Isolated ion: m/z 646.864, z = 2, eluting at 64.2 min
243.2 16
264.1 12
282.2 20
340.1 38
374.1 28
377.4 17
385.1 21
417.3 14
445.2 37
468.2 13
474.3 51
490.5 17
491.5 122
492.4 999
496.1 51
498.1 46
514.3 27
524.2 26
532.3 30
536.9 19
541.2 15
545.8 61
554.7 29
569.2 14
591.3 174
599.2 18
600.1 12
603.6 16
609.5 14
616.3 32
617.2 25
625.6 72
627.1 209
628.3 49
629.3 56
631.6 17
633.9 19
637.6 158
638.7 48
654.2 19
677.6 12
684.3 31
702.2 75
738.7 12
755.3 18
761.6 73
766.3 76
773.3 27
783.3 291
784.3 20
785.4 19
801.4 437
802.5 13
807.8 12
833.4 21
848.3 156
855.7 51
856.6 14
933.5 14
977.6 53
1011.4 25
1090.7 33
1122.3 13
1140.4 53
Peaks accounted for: b4 at 445.2 | y4-H2O at 474.3 | y4 at 492.4 | b5-H2O at 514.3 | b5 at 532.3 | y10²⁺ at 545.8 | y5 at 591.3 | b6-H2O at 627.1 | b6-H2O iso1 at 628.3 | p-H2O²⁺ at 637.6 | b7-H2O at 684.3 | b7 at 702.2 | y7 at 761.6 | b8-H2O at 783.3 | b8-H2O iso1 at 784.3 | b8 at 801.4 | b8 iso1 at 802.5 | y8 at 848.3 | y9 at 977.6 | b10 at 1011.4 | y10 at 1090.7
Ranked matches:
  AMLESIGVPLEK(+6) | 99%
Mods: a heavy SILAC label on K12 | Molecular formula: C51[13C]6H99N13O18S | Intensity explained: 71% | Taxon: Mus musculus | Precursor neutral mass: 1291.713 Da

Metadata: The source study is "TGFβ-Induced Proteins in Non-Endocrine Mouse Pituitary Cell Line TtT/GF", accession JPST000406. The sample was prepared from Mus musculus. The sample: strain: TtT/GF; material: cultured cells; silac mix: vehicle (light) and TGFβ (heavy); fraction: fraction 4. Digested with trypsin. MS instrument: LTQ Orbitrap. Fragments were measured at unit resolution, so match them within 0.5 m/z.